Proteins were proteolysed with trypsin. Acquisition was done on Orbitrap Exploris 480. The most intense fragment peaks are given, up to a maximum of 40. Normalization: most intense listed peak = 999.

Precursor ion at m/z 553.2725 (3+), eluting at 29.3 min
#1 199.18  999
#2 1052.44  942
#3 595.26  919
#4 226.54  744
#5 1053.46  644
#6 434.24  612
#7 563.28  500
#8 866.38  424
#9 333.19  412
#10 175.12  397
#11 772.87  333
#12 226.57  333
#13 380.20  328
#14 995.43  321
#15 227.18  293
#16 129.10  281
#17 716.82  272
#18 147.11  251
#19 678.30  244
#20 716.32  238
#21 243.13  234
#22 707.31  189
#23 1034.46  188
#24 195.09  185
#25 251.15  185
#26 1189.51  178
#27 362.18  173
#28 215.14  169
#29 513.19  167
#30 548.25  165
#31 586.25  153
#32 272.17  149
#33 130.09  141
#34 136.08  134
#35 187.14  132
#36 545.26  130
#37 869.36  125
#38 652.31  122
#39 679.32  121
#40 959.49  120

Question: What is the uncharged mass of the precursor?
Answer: Computed: 1656.796 Da. Method: (m/z − 1.00728) × 3.

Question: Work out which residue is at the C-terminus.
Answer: R, arginine.

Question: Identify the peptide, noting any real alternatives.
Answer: LLELHGESTDETGTR
Assignment confidence: 0.99

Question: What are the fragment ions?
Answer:
175.12 → y1
195.09 → internal-HG
199.18 → a2
215.14 → internal-LE-CO
227.18 → b2
243.13 → internal-LE
251.15 → internal-LH
333.19 → y3
362.18 → internal-ELH-H2O
380.20 → internal-ELH
434.24 → y4
545.26 → y5-H2O
563.28 → y5
586.25 → y11-H2O 2+
595.26 → y11 2+
678.30 → y6
707.31 → y13-H2O 2+
716.32 → y13 2+
716.82 → y13 2+ isotope
772.87 → y14 2+
866.38 → y8
995.43 → y9
1052.44 → y10
1189.51 → y11

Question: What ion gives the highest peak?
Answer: Assignment for m/z 199.18: a2, i.e. the first 2 residues (LL), charge 1+, minus CO.